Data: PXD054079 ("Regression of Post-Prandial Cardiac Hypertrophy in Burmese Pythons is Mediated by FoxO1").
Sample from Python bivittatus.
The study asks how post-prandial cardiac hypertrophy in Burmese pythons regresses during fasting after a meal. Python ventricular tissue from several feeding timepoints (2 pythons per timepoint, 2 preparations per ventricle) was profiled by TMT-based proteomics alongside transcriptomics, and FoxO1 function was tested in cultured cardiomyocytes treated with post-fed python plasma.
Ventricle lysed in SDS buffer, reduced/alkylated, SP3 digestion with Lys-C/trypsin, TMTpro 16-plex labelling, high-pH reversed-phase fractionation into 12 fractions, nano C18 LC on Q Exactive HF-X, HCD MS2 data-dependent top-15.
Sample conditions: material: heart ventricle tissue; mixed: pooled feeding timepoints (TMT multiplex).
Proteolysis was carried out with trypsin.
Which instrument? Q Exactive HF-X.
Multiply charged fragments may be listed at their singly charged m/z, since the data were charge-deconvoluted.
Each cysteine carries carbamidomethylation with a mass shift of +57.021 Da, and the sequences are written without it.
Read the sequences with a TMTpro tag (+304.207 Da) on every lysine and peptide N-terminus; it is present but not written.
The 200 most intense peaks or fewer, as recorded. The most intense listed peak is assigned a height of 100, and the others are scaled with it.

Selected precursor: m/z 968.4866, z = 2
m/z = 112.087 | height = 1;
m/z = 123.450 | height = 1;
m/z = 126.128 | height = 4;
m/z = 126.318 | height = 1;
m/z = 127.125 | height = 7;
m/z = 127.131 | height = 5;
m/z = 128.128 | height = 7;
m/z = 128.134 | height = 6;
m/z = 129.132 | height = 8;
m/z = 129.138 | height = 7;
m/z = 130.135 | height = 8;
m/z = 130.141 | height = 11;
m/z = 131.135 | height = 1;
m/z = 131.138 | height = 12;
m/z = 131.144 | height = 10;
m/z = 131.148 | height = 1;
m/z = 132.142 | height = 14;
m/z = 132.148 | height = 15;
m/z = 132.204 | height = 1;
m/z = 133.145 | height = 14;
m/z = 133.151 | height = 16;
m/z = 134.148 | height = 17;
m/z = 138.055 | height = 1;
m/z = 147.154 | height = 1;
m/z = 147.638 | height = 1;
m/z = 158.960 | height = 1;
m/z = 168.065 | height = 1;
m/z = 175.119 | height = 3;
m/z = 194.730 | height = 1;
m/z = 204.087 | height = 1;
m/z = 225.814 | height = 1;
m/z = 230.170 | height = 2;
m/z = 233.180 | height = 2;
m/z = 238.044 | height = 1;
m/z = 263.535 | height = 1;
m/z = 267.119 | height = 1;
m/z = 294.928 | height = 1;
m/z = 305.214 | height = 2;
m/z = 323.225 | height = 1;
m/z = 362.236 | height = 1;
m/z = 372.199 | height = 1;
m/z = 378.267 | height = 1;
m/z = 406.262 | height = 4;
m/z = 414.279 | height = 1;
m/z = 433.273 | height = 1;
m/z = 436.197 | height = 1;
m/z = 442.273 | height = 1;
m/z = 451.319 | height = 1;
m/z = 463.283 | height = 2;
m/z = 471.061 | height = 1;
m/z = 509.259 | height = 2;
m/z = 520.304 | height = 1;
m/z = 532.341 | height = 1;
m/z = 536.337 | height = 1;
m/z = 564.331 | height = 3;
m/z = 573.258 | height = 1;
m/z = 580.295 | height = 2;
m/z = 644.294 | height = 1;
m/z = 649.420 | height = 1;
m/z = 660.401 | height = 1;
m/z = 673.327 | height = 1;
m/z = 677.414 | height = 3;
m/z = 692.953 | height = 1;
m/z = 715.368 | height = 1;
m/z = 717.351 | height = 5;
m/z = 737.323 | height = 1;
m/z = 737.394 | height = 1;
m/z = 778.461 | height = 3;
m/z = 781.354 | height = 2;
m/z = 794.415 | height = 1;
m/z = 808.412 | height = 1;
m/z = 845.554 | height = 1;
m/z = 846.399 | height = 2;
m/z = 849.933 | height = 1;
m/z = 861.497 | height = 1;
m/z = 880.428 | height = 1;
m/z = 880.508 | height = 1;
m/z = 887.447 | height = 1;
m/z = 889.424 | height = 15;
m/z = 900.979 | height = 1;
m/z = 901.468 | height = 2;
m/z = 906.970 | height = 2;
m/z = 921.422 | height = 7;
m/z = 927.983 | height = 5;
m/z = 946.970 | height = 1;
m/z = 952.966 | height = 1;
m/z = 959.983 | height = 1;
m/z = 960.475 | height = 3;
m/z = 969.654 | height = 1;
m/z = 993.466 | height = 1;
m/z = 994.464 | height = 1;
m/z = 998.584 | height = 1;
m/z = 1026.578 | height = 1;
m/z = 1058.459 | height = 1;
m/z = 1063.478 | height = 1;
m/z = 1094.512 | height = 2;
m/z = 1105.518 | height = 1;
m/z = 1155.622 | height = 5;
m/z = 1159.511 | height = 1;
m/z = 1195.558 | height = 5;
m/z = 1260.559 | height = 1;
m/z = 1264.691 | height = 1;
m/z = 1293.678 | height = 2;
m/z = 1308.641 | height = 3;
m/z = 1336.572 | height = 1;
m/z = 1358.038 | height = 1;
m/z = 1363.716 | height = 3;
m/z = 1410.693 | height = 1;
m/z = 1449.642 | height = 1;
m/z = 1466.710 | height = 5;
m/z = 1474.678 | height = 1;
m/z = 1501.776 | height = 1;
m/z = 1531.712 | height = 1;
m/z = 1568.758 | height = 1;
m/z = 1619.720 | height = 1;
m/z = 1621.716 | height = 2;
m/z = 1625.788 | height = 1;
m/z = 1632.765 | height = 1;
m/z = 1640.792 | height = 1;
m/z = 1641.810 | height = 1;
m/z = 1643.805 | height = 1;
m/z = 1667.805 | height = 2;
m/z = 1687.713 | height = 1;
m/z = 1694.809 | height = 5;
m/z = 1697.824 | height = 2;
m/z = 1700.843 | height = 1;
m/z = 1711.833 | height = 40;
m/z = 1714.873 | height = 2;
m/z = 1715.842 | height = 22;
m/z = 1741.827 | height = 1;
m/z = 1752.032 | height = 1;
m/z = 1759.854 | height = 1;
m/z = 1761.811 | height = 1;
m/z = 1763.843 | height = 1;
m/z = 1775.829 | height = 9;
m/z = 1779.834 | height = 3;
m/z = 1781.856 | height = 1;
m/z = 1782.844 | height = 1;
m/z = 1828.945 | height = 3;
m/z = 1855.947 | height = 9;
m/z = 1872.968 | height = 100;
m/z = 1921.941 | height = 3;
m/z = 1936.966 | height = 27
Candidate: TGTITTFEHAHNM[Oxidation]R
Match probability: 0.90
Precursor error: -0.4 ppm | Backbone bonds with an ion: 11 of 13 | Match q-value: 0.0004 | Neutral mass: 1934.959 Da | Order not fixed by the main ion series: T6-F7, N12-M13
Marked peaks:
- 134.148: reporter
- 133.151: reporter
- 132.148: reporter
- 133.145: reporter
- 132.142: reporter
- 131.138: reporter
- 130.141: reporter
- 131.144: reporter
- 130.135: reporter
- 129.132: reporter
- 127.125: reporter
- 129.138: reporter
- 128.128: reporter
- 128.134: reporter
- 127.131: reporter
- 1466.710: y13-CH4SO
- 1155.622: b8
- 1195.558: y10-CH4SO
- 717.351: y6-CH4SO
- 406.262: b1
- 126.128: reporter
- 1363.716: b10
- 677.414: b4
- 564.331: b3
- 778.461: b5
- 175.119: y1
- 1308.641: y11-CH4SO
- 1094.512: y9-CH4SO
- 509.259: y4-CH4SO
- 305.214: tag ion
- 781.354: y6
- 846.399: y7-CH4SO
- 580.295: y5-CH4SO
- 463.283: b2
- 536.337: a3
- 378.267: a1
- 998.584: a7
- 649.420: a4
- 644.294: y5
- 1026.578: b7
- 372.199: y3-CH4SO
- 131.148: reporter
- 861.497: b6-H2O
- 131.135: reporter
- 112.087: imm(R-NH3)
- 993.466: y8-CH4SO
- 573.258: y4
- 436.197: y3